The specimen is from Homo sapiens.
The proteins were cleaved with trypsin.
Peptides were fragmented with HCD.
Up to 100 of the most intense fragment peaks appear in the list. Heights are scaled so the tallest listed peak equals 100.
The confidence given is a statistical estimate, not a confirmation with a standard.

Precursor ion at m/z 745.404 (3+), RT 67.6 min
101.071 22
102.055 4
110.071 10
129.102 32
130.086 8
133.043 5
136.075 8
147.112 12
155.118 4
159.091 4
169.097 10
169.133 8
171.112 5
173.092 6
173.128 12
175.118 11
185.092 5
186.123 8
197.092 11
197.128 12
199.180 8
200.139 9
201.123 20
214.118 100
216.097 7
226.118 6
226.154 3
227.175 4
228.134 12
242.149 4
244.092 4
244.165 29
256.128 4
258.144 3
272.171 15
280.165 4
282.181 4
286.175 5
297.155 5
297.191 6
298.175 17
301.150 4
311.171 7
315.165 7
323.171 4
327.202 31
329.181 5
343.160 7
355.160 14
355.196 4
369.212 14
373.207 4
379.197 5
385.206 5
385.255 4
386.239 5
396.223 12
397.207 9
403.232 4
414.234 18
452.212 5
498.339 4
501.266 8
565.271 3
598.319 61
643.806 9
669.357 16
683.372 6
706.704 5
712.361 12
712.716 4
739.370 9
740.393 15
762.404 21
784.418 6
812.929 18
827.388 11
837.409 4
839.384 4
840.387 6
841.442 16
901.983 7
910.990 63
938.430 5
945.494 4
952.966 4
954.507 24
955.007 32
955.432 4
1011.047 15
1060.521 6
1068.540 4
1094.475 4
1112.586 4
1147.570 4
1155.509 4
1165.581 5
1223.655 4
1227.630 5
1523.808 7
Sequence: VNLSPVTPAKDTGLTAAPQEPK
P(correct): 99%
Modifications: none
Monoisotopic mass: 2233.1954 Da
Protein's organism: Homo sapiens
Precursor neutral mass: 2233.190 Da
Residues whose order the peaks leave open: V1-N2, P5-V6, P8-K10, G13-L14
Fragment annotation: y1+ = 147.11, y2+ = 244.17, y3+ = 373.21, y4+ = 501.27, y5+ = 598.32, y6+ = 669.36, y7+ = 740.39, y8+ = 841.44, y11+ = 1112.59, y12+ = 1227.63, y15+ = 1523.81, y15++ = 762.40, y16++ = 812.93, y18++ = 910.99, y20++ = 1011.05, b2+ = 214.12, b3+ = 327.20, b4+ = 414.23, b12+ = 1223.66, y1-H2O+ = 129.10, y1-NH3+ = 130.09, y2-H2O+ = 226.15, y3-H2O+ = 355.20, y18-H2O++ = 901.98, y19-H2O++ = 945.49, b2-NH3+ = 197.09, b4-H2O+ = 396.22, b4-NH3+ = 397.21, a2+ = 186.12, a4+ = 386.24, int PA = 169.10, int PV-CO = 169.13, int GL = 171.11, int TA = 173.09, int LS-CO = 173.13, int SP = 185.09, int PV = 197.13, int AK = 200.14, int LS = 201.12, int PQ = 226.12, int NL = 228.13, int LSP-H2O = 280.17, int LTA = 286.18, int APQ = 297.16, int PAK = 297.19, int LSP = 298.18, int NLS = 315.17, int PQE = 355.16, int VTPA = 369.21, int SPVT = 385.21, int PQEP = 452.21, Imm-Q = 101.07, Imm-E = 102.06